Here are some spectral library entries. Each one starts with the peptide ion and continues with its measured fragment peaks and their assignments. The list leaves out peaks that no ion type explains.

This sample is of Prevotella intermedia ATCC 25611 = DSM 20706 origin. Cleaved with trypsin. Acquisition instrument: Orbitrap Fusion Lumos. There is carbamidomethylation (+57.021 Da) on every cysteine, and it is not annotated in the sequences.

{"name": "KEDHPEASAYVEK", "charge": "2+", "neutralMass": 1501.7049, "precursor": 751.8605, "peak_list": {"110.07": [1278, "immonium H"], "129.10": [3127, "y1-H2O"], "130.09": [1682, "y1-NH3"], "136.08": [2527, "immonium Y"], "147.11": [3852, "y1"], "240.13": [2978, "b2-H2O"], "253.09": [1831, "DH internal"], "258.14": [4201, "b2"], "276.15": [3564, "y2"], "373.17": [1709, "b3"], "375.22": [2156, "y3"], "482.24": [1860, "a4"], "483.22": [3059, "b9++"], "492.22": [1068, "b4-H2O"], "510.23": [7021, "b4"], "564.75": [1644, "b10++"], "565.78": [1328, "y10++"], "614.28": [1664, "b11++"], "619.27": [1822, "PEASAY internal"], "623.29": [1568, "y11++"], "687.81": [2192, "y12++"], "742.85": [2231, "parent-H2O++"], "767.39": [1218, "y7"], "965.43": [3838, "b9"], "993.49": [9999, "y9"], "1100.50": [1626, "a10"], "1112.54": [981, "y10-H2O"], "1128.49": [5112, "b10"], "1130.54": [1029, "y10"], "1131.54": [1188, "y10 13C"], "1199.57": [2004, "a11"], "1227.56": [5375, "b11"], "1356.59": [2488, "b12"]}}
P(correct): 0.99